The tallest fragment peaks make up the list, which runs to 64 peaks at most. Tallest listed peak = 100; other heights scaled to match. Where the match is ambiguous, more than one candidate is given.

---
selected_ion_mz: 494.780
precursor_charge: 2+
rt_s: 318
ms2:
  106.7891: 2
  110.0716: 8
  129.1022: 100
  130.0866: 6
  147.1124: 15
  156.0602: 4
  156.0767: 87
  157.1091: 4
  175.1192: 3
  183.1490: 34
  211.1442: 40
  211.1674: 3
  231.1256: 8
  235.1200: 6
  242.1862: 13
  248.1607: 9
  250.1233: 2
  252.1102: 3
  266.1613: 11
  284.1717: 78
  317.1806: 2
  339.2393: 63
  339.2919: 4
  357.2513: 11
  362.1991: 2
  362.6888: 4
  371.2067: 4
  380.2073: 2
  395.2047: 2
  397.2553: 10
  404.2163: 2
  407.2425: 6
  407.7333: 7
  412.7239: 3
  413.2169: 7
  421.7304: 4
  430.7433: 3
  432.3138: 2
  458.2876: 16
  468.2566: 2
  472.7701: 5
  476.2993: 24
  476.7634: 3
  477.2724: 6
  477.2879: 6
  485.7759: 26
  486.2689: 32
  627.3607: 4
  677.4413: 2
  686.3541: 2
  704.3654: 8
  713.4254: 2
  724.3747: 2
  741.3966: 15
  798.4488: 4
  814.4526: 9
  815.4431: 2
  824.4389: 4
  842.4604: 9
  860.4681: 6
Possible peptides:
- RKPSTGNTK [good]
Modified residues: none | Calculated monoisotopic mass: 987.5461 Da | Explained intensity: 36% | Cleavages seen: 4 of 8 | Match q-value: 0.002 | Protein match: Efflux transporter, RND family, MFP subunit (Amuc_0102, B2ULQ3) | Location: 443-451 | Organism: Akkermansia muciniphila | Observed mass: 987.545 Da | Order taken from the database: R1-K2, P3-G6
Peak identities: 129.1022 (y1-H2O), 130.0866 (y1-NH3), 147.1124 (y1), 248.1607 (y2), 362.1991 (y3), 362.6888 (b7-NH3^2+), 371.2067 (b7^2+), 407.7333 (y8-H2O^2+), 412.7239 (b8-H2O^2+), 413.2169 (b8-NH3^2+), 421.7304 (b8^2+), 485.7759 (prec-H2O^2+), 486.2689 (prec-NH3^2+), 627.3607 (b6), 686.3541 (y7-H2O), 704.3654 (y7), 724.3747 (b7-NH3), 741.3966 (b7), 814.4526 (y8-H2O), 815.4431 (y8-NH3), 824.4389 (b8-H2O), 842.4604 (b8)

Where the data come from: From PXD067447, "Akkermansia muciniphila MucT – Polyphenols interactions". Sample from Akkermansia muciniphila ATCC BAA-835. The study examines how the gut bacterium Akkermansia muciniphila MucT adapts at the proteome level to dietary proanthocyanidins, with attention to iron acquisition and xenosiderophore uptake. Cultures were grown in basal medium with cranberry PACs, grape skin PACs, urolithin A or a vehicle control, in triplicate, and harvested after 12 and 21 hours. Conditions of this sample: strain: MucT (ATCC BAA-835); material: cells; medium: basal medium; treatment: vehicle control; time: 12 h. The digest was prepared with trypsin. Spectra were recorded on Orbitrap Exploris 480 using HCD fragmentation.